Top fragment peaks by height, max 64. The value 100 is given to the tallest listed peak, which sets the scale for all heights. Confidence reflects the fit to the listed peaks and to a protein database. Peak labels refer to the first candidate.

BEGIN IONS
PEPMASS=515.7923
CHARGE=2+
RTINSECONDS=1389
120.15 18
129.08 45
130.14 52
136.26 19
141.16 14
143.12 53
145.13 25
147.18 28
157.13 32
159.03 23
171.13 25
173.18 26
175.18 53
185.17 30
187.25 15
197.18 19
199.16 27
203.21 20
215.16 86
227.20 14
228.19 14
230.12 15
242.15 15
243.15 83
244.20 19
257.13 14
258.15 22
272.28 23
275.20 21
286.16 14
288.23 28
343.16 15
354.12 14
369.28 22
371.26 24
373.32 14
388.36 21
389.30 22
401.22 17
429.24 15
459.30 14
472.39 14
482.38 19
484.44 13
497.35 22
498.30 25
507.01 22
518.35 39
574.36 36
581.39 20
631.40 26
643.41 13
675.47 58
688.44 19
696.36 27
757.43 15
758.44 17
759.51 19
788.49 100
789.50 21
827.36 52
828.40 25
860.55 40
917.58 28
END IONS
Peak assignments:
* 129.08 = y1-H2O
* 130.14 = y1-NH3
* 147.18 = y1
* 215.16 = a2
* 243.15 = b2
* 258.15 = y2-NH3
* 275.20 = y2
* 371.26 = y3-NH3
* 388.36 = y3
* 459.30 = y8 2+
* 507.01 = prec-H2O 2+
* 574.36 = y5
* 643.41 = b6
* 675.47 = y6
* 788.49 = y7
* 789.50 = y7 13C
* 917.58 = y8
Interpretation: IEITGEIQK
Match probability: 0.99
PTMs: none | Elemental formula: C45H79N11O16 | Monoisotopic mass: 1029.5706 Da | Mass error: -0.6 ppm | Bond coverage: 7 of 8 | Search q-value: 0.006 | From protein: 3-isopropylmalate dehydratase large subunit (leuC, P56934)

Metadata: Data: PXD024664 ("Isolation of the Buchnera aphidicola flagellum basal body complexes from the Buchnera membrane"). The sample was taken from Buchnera aphidicola str. APS (Acyrthosiphon pisum). Sample details: strain: APS (symbiont of Acyrthosiphon pisum); material: Buchnera cells isolated from pea aphids; host: Acyrthosiphon pisum line LSR1, 4th instar. Proteolytic enzyme: trypsin. Instrument used: Orbitrap Fusion. Expect fragment mass errors of up to 0.5 m/z.